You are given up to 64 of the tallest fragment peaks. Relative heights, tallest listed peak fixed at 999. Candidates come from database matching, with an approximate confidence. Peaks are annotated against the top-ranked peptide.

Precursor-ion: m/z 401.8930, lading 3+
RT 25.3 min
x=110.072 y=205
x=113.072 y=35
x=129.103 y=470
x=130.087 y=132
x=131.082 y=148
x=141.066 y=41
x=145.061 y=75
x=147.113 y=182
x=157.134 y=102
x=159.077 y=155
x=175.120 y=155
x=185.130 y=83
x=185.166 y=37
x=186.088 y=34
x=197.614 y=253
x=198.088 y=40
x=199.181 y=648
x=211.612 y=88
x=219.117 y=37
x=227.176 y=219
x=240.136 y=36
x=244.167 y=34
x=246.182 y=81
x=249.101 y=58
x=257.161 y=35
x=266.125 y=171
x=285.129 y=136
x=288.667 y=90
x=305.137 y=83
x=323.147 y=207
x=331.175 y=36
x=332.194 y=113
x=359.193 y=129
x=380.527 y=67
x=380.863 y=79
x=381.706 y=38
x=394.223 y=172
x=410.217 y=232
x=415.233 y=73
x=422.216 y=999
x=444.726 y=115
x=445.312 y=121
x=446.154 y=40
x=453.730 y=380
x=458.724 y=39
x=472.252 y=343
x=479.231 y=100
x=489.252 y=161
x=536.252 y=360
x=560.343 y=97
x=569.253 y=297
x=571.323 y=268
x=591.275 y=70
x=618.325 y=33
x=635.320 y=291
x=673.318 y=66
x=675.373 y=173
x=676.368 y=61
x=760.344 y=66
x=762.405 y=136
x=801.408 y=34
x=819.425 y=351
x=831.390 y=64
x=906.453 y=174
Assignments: 129.103 = y1-H2O+, 130.087 = y1-NH3+, 147.113 = y1+, 199.181 = a2+, 227.176 = b2+, 246.182 = y2+, 381.706 = y7++, 410.217 = y8++, 444.726 = y9-H2O++, 445.312 = y4+, 453.730 = y9++, 489.252 = y10++, 560.343 = y5+, 675.373 = y6+, 762.405 = y7+, 801.408 = y8-H2O+, 819.425 = y8+, 906.453 = y9+
Interpretation: LLASGSDDAKVK [0.99]
Modifications: none
Elemental formula: C51H90N14O19
Theoretical neutral mass: 1202.6507 Da
Intensity explained: 38%
Cleavages seen: 9 of 11

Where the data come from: The sample originates from Homo sapiens. Proteolysis was carried out with trypsin. The method of fragmentation was HCD.